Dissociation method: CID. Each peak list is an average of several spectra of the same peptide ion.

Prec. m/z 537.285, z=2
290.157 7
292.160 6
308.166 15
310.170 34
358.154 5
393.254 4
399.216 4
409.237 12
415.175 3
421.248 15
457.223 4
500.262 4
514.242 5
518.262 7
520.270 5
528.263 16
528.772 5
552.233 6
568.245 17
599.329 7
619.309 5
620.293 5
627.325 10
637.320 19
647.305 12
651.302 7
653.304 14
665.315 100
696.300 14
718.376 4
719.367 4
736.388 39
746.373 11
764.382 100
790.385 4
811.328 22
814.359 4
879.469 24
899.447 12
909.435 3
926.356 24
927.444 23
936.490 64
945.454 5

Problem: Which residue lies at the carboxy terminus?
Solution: Lysine [K].

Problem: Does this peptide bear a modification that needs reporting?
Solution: No, none to report.

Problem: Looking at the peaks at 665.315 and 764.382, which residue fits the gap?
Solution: gap=99.067; residue=valine (V); residue mass=99.068

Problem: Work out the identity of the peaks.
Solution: b3-H2O = 290.157; y2-H2O = 292.160; b3 = 308.166; y2 = 310.170; LDE internal = 358.154; a4 = 393.254; GLLD internal = 399.216; y3 = 409.237; b4 = 421.248; LDEV internal = 457.223; b5-H2O = 518.262; y4-H2O = 520.270; a6 = 637.320; b6-H2O = 647.305; y5 = 653.304; b6 = 665.315; a7 = 736.388; b7-H2O = 746.373; b7 = 764.382; y7 = 879.469; a8 = 899.447; b8-H2O = 909.435; b8 = 927.444; y8 = 936.490

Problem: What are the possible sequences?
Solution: {"HGLLDEVYK": "99%"}

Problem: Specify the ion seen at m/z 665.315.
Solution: For m/z 665.315, the assignment is b6: the first 6 residues (HGLLDE), charge 1+.

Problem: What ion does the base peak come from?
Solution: The identity of the m/z 665.315 peak is b6: the first 6 residues (HGLLDE), charge 1+.